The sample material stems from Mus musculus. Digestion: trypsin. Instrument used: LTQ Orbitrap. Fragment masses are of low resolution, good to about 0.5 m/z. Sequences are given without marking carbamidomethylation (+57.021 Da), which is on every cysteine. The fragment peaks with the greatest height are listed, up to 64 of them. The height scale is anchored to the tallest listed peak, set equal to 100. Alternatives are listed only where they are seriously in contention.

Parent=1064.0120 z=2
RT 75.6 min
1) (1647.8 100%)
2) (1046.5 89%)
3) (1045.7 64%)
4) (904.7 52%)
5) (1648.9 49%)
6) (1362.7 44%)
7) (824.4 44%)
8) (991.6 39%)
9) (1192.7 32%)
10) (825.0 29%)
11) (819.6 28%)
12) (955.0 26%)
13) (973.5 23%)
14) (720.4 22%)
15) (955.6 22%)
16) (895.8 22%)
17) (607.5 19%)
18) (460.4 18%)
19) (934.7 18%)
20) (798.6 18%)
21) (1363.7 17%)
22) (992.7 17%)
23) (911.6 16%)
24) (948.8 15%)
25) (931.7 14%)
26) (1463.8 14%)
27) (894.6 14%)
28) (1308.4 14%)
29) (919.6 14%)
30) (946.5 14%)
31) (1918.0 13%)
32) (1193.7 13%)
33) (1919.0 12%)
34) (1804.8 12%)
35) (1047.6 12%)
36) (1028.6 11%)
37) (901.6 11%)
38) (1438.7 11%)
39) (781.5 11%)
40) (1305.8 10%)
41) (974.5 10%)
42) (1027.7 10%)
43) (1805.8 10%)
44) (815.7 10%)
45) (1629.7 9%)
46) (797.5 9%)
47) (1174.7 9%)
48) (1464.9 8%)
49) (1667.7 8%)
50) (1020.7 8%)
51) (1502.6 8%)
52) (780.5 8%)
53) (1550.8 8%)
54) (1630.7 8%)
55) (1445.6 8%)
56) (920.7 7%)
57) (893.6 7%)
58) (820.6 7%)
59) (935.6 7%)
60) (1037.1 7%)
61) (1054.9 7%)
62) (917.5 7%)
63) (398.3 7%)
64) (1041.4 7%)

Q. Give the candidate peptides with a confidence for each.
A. {"SMTCPSTGLEEDVLFHIGK[Label:13C(6)]": 0.99}

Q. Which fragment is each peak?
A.
460.4	y_4
607.5	y_5
720.4	y_6
819.6	y_7
820.6	y_7 M+1
824.4	y_15++
904.7	y_16++
934.7	y_8
955.0	y_17++
1020.7	y_18++
1046.5	b_10-H2O
1047.6	b_10-H2O M+1
1054.9	precursor-H2O++
1174.7	y_10-H2O
1192.7	y_10
1193.7	y_10 M+1
1305.8	y_11
1308.4	b_12
1362.7	y_12
1363.7	y_12 M+1
1445.6	y_13-H2O
1463.8	y_13
1464.9	y_13 M+1
1502.6	b_14-H2O
1550.8	y_14
1647.8	y_15
1648.9	y_15 M+1
1667.7	b_15
1804.8	b_16
1805.8	b_16 M+1
1918.0	b_17
1919.0	b_17 M+1